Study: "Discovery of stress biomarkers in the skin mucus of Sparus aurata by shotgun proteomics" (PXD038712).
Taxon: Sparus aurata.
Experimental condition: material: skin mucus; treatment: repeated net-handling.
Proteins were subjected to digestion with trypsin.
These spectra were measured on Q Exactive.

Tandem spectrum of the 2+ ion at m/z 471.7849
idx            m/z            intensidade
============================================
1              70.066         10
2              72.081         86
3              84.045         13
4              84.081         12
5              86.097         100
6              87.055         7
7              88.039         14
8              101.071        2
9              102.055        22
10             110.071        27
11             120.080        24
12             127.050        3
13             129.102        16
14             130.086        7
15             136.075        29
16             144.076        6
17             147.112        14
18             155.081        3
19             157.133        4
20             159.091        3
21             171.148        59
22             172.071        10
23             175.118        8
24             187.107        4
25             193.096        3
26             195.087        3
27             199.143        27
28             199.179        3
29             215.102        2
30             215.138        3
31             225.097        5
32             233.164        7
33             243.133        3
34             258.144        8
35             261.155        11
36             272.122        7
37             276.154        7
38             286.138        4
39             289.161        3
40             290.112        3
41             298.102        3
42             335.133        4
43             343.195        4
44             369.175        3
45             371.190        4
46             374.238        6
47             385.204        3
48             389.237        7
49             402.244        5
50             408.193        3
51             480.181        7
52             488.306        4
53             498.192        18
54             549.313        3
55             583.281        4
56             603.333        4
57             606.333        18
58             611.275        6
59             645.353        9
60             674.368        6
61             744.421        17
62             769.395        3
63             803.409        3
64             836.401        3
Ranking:
1. VVVGDVLNK - confident
Chemical formula: C42H75N11O13
Calculated mass: 941.5546 Da
Error: +0.7 ppm
Bonds covered: 5 of 8
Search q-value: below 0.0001
Source protein: Biliverdin reductase B (BLVRB, A0A671VDX8)
Residues the ladder does not order: G4-V6
Annotated peaks: imm. V = 72.081; imm. K-NH3 = 84.081; imm. L/I = 86.097; imm. N = 87.055; imm. D = 88.039; y1-H2O = 129.102; y1-NH3 = 130.086; y1 = 147.112; a2 = 171.148; int DV-CO = 187.107; b2 = 199.143; int DV = 215.102; y2 = 261.155; int VGD = 272.122; int VVGD = 371.190; y3 = 374.238; int GDVL = 385.204; y6 = 645.353; y7 = 744.421
Another precursor seems to contribute: NGYGFINR, charge 2, m/z 470.74; its peaks: b2 = 172.071; y1 = 175.118; y2 = 289.161; b3 = 335.133; y3 = 402.244; y4 = 549.313; y5 = 606.333; y6 = 769.395